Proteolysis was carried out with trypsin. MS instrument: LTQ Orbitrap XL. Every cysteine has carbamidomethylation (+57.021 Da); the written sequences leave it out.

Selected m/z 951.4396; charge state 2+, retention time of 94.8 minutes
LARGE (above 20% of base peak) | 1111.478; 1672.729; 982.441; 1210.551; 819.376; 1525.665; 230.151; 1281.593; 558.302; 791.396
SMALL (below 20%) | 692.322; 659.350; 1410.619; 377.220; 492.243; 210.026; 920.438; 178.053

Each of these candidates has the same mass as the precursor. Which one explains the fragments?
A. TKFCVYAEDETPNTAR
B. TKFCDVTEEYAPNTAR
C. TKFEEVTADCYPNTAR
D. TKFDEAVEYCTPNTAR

Best fit: D

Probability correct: 99%
Peak assignments: 230.151 b2, 377.220 b3, 492.243 b4, 558.302 y5, 659.350 y6, 692.322 b6, 791.396 b7, 819.376 y7, 920.438 b8, 982.441 y8, 1111.478 y9, 1210.551 y10, 1281.593 y11, 1410.619 y12, 1525.665 y13, 1672.729 y14